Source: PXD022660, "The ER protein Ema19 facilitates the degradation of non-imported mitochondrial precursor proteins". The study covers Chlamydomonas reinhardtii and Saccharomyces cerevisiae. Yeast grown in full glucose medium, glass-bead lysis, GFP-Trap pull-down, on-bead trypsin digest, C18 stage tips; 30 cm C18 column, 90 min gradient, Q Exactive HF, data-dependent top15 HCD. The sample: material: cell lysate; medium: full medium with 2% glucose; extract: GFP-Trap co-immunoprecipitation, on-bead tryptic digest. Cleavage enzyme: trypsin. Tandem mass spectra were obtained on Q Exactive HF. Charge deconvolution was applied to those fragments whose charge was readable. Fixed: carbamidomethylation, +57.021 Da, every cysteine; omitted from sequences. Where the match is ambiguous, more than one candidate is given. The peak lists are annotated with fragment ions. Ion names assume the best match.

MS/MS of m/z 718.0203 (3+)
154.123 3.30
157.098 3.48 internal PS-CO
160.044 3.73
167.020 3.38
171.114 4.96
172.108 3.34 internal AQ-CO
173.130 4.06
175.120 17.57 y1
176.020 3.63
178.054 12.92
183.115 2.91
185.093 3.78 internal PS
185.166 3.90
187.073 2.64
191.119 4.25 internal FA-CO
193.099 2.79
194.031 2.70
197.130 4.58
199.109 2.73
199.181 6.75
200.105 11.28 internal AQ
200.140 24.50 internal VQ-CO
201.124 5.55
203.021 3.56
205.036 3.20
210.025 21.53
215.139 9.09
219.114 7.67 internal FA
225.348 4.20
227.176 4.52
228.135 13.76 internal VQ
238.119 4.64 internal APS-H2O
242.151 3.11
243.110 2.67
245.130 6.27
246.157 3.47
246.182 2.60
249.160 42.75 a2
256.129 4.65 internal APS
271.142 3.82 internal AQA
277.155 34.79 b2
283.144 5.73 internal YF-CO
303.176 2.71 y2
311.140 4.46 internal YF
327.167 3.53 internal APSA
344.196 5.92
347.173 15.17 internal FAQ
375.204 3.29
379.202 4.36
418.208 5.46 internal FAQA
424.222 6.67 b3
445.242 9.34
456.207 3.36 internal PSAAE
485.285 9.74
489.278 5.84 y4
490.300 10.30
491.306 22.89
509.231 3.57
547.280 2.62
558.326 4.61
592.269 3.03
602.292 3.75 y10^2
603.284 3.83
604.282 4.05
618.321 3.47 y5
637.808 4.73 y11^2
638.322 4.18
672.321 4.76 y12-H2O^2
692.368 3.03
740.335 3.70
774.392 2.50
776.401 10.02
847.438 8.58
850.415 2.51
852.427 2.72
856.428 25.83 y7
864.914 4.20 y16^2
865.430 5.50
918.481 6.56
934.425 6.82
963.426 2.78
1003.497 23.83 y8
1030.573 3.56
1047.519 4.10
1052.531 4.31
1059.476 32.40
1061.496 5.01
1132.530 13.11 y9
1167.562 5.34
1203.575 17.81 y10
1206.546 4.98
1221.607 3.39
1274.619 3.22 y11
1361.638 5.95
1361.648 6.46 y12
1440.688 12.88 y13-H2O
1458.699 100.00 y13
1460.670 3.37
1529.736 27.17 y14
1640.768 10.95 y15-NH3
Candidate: LYFAQAPSAAEFHTESVQR
Match confidence: secure, 99%
Modified residues: none
Molecular formula: C97H142N26O30
Monoisotopic mass: 2151.0385 Da
Termini: one end was not made by the enzyme
Order not fixed by the main ion series: L1-Y2, A4-Q5, H13-T14, S16-V17